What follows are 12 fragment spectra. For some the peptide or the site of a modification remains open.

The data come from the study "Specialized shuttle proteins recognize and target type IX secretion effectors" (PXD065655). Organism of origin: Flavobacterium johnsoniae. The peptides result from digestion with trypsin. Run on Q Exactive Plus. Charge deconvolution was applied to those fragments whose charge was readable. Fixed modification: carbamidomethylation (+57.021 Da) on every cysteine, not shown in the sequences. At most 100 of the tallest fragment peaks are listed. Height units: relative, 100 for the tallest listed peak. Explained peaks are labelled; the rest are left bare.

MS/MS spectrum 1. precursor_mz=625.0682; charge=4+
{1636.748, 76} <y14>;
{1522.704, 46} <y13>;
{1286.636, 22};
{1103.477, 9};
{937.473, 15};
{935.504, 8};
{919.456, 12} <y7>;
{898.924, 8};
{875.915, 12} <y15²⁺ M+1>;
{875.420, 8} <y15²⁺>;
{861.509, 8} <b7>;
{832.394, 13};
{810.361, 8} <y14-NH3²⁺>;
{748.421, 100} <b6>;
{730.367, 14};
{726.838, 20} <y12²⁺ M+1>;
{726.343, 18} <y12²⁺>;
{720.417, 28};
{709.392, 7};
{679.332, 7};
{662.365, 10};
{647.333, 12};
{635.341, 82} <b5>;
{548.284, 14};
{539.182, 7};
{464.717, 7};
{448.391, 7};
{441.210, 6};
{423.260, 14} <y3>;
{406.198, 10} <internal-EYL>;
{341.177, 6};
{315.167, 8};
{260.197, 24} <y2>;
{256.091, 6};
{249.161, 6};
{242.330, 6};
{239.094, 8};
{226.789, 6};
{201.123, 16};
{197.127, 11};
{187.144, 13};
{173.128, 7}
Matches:
#1 KTEYLIINASDSDKSDFFYLK - highly likely
Error: +0.5 ppm
Order taken from the database: K1-L5, S10-K14, S15-F18, L20-K21

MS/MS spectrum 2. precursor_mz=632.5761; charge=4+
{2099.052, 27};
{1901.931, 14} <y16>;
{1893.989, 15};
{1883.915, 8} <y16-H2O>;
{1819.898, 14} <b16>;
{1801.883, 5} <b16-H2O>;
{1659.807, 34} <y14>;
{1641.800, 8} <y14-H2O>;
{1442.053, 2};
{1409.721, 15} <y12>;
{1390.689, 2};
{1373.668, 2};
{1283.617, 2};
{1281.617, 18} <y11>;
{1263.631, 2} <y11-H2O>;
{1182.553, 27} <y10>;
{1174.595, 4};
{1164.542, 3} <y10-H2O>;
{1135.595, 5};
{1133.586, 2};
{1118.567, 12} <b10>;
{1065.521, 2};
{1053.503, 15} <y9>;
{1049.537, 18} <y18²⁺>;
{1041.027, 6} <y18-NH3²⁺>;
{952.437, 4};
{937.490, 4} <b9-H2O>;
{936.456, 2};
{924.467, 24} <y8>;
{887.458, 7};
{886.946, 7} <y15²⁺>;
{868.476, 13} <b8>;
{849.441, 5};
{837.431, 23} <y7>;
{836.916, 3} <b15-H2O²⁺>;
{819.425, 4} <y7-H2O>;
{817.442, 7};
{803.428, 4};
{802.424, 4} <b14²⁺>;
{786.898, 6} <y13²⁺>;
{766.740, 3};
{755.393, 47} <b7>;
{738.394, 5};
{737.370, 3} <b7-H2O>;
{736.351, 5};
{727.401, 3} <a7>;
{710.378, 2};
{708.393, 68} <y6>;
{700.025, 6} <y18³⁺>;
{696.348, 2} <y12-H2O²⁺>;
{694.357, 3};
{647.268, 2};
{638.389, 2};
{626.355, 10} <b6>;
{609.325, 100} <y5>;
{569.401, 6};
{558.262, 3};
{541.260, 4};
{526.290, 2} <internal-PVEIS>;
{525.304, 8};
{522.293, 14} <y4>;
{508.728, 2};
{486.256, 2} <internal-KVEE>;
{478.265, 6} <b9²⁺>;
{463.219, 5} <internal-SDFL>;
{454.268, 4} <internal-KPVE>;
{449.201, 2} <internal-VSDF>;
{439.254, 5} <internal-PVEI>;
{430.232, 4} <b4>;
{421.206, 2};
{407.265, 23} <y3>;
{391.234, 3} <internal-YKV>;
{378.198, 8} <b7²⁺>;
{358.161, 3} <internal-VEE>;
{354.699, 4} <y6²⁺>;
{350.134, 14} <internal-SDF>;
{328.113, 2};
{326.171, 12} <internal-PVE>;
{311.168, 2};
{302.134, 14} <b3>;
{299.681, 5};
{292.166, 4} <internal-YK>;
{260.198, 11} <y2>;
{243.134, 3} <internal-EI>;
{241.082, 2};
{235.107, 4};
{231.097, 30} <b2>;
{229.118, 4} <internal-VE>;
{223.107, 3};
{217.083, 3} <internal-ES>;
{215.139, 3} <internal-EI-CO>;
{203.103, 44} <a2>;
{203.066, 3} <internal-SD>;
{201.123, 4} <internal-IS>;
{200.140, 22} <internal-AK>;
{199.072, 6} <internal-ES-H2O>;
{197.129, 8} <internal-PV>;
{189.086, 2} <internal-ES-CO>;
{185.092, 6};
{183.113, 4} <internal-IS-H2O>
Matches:
#1 TEAKPVEISYKVEESEVSDFLK - almost certain
Error: +0.5 ppm
Order taken from the database: T1-E2, P5-V6, L21-K22

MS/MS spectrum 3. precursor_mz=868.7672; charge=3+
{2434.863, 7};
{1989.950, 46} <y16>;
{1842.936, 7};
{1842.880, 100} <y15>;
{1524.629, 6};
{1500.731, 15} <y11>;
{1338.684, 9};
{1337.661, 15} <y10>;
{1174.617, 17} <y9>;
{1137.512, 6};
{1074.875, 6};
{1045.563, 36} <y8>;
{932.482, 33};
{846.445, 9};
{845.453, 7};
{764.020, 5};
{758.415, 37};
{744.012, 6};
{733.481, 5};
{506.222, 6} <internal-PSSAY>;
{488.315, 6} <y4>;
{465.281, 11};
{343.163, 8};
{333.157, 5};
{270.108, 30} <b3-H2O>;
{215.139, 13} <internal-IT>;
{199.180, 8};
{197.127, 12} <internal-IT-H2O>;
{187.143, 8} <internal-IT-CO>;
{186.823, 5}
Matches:
#1 GTEITLFPSSAYYEEWLEVNKK - highly likely
Error: +0.1 ppm
Order taken from the database: G1-L6, P8-A11, E15-E18, V19-K22

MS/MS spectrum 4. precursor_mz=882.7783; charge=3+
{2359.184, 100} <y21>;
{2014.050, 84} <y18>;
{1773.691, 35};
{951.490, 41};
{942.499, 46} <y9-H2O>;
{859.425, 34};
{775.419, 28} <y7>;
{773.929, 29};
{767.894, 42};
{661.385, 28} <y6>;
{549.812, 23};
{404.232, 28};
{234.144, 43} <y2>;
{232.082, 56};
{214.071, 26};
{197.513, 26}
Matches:
#1 VSTTDEIQDAELKQQNANINSLSK - about even

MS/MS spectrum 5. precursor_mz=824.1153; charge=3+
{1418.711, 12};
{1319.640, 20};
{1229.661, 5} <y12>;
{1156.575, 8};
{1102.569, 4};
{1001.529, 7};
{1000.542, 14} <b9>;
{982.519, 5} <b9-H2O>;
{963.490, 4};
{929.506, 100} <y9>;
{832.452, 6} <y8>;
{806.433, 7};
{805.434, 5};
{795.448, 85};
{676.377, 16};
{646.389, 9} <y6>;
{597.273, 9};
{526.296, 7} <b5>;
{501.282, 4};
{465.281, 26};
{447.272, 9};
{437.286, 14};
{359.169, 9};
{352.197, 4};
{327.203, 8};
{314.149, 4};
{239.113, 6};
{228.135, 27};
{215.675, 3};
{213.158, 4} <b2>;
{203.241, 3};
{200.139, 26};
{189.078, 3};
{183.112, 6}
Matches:
#1 LVANQPYITIAGQTAPGEGITISR - highly likely
Error: +0.5 ppm
Order taken from the database: L1-V2, A3-Q5, P6-T9, I10-G12, Q13-A15, G17-E18, G19-R24

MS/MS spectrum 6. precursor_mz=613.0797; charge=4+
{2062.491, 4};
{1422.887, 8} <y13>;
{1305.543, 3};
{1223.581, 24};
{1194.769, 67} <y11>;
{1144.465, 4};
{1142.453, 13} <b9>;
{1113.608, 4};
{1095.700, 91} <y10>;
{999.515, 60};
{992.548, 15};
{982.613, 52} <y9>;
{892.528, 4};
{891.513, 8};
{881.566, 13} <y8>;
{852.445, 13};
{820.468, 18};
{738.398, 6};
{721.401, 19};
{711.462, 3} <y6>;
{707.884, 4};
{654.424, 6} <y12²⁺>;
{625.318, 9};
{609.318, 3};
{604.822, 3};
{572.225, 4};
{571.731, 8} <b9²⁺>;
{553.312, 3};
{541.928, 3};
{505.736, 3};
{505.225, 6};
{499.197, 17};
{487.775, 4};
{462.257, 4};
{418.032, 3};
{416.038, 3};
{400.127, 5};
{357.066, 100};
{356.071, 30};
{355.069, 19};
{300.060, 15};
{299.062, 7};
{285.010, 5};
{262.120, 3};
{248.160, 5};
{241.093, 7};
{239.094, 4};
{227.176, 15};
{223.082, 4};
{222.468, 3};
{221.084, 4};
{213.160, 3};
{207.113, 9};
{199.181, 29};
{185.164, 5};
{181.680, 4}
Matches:
#1 YYNHSTFNDLVITGLIGLRPR - highly likely
Error: -0.7 ppm
Order taken from the database: Y1-N8, G14-L15, I16-R21

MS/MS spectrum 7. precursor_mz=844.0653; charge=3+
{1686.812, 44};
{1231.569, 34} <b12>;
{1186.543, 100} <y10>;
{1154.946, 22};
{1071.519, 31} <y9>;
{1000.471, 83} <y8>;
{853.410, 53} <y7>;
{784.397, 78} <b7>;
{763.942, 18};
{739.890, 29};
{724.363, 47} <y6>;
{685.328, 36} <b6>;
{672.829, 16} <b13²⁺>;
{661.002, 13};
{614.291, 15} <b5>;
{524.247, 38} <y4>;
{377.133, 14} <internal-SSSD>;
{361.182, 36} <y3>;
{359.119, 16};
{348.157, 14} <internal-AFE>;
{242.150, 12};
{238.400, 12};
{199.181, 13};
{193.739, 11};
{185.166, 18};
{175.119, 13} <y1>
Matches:
#1 HVVYDAVSSSDALDAFETVYGER - almost certain
Error: +3.2 ppm
Order taken from the database: H1-D5, S8-A12, T18-V19, G21-E22

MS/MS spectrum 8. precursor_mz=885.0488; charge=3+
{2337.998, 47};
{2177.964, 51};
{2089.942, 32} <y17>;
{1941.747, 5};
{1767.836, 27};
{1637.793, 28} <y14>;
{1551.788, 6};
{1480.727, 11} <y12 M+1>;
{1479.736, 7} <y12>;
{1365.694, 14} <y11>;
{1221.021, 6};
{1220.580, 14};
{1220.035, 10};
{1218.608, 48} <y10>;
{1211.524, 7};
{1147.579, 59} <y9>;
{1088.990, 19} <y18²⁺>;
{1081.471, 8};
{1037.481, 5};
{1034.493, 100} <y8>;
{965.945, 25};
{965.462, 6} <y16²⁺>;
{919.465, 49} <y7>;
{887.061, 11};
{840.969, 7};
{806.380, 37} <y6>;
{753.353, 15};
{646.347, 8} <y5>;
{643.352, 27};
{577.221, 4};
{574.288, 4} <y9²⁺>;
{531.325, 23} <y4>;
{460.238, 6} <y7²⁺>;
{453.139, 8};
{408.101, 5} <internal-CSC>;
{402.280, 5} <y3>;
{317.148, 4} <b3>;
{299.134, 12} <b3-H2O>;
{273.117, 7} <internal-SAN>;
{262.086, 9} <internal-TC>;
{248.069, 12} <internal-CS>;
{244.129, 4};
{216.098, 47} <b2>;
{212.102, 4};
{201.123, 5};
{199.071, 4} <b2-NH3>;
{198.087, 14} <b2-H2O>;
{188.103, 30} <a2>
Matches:
#1 NTTCSCYESANFAIDLCDERVK - almost certain
Error: -0.3 ppm
Order taken from the database: N1-T2, Y7-E8, S9-A10, R20-K22

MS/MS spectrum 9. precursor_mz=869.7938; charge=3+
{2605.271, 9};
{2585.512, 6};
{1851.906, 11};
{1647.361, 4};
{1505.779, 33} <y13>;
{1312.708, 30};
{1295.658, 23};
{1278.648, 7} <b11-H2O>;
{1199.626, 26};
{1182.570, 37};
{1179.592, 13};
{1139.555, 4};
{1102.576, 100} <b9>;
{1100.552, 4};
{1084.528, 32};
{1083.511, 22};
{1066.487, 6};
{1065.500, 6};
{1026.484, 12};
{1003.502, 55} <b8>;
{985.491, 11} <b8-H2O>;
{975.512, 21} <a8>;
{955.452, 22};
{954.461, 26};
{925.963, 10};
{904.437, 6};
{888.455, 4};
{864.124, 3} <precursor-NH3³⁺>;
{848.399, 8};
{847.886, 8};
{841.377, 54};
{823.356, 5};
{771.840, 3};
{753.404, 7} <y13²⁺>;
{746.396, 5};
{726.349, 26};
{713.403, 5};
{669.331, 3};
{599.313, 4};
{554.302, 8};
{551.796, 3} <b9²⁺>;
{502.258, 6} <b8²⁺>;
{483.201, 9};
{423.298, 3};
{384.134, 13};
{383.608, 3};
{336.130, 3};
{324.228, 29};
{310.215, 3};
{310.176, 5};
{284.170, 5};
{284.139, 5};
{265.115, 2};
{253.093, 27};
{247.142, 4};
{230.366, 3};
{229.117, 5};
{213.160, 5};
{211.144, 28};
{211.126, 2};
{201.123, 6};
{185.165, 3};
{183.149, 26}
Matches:
#1 NNPKCIYLVHGENLPAEELRIK - about even

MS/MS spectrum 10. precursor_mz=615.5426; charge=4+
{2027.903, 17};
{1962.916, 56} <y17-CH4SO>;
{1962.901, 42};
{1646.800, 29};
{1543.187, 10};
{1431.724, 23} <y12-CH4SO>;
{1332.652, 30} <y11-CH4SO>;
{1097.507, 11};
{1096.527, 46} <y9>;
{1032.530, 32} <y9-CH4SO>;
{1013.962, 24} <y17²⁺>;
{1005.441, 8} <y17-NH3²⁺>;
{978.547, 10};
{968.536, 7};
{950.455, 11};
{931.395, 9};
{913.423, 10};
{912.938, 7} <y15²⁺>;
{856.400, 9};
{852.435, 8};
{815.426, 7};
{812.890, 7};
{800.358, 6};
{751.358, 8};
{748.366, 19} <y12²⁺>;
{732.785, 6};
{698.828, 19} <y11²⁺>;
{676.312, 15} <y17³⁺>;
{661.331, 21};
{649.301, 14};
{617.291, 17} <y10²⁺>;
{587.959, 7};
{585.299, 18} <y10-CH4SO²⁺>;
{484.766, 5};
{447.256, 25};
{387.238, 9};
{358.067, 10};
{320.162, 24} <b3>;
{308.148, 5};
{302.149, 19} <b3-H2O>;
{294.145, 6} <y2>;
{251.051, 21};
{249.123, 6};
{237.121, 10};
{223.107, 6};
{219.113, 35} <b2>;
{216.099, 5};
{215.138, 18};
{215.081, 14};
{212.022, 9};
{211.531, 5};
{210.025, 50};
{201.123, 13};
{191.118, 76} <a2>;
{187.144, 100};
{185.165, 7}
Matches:
#1 AFTISDNSQVYHPRPM[Oxidation]YAAM[Oxidation]K - highly likely
Error: +0.1 ppm
Order taken from the database: A1-F2, S5-D6, N7-Q9, P13-A19, M20-K21

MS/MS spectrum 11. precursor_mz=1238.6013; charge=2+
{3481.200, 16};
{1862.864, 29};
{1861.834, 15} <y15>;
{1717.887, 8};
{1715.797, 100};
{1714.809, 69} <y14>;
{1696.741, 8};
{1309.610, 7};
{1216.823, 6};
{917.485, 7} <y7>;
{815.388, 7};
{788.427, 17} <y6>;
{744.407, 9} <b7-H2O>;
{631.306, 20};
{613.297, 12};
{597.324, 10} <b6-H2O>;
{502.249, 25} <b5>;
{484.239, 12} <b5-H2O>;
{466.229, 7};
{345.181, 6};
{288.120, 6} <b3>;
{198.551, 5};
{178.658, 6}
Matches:
#1 GTEITLFPSSAYYEEWLEVNK - highly likely
Error: +1.4 ppm
Order taken from the database: G1-E3, I4-T5, P8-E14, W16-K21

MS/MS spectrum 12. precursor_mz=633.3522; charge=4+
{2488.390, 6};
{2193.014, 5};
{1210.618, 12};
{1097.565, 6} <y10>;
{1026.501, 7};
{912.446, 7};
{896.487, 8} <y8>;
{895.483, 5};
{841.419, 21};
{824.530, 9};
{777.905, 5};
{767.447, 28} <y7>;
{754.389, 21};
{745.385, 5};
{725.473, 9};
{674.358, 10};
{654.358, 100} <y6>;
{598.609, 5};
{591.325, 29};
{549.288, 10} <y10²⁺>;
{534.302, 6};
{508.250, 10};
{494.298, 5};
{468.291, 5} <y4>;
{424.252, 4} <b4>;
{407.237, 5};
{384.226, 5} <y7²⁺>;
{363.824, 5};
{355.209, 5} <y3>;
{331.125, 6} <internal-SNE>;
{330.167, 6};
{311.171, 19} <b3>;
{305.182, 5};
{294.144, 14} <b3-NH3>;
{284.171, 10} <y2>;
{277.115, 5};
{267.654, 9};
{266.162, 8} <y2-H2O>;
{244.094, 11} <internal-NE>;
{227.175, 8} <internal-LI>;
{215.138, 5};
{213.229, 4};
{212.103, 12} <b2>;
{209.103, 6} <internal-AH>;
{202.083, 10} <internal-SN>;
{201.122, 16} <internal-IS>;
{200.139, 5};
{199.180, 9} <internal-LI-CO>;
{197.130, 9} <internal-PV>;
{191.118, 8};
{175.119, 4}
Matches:
#1 NPVLIIQGKEDIISNEIGELAHK - highly likely
Error: -0.2 ppm
Order taken from the database: N1-P2, I5-I13, S14-N15, G18-E19, H22-K23